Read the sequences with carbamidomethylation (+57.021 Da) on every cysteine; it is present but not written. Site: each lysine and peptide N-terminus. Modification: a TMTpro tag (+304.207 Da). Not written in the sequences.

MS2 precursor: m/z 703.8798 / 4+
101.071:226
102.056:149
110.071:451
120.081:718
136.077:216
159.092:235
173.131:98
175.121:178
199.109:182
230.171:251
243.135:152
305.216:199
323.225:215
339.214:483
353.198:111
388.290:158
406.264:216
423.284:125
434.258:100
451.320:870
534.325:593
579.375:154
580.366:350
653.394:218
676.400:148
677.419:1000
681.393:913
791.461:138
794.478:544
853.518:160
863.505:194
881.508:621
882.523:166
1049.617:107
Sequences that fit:
1. TQFLSPTQNESLLEENPEK (prob. 99%)
Modifications: only the fixed ones; Monoisotopic mass: 2811.4787 Da; Error: +4.0 ppm; Intensity explained: 74%; Backbone bonds with an ion: 9 of 18; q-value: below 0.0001; Source protein: AP-3 complex subunit beta-2 (Ap3b2, Q9JME5); Position in protein: 249-267; Observed mass: 2811.490 Da; Stretches of unproven order: P6-E15
Fragment matches: Imm-Q at 101.071 | Imm-E at 102.056 | Imm-F at 120.081 | int(PT) at 199.109 | int(LE) at 243.135 | whole tag at 305.216 | y(3)++ at 339.214 | b(1) at 406.264 | y(1) at 451.320 | b(2) at 534.325 | y(2) at 580.366 | a(3) at 653.394 | y(3) at 677.419 | b(3) at 681.393 | y(4) at 791.461 | b(4) at 794.478 | a(5) at 853.518 | b(5)-H2O at 863.505 | b(5) at 881.508

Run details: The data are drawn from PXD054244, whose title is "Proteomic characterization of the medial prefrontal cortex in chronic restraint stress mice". Biological source: Mus musculus. The sample: material: medial prefrontal cortex. Digestion enzyme: trypsin. The measurements were made on Orbitrap Fusion Lumos.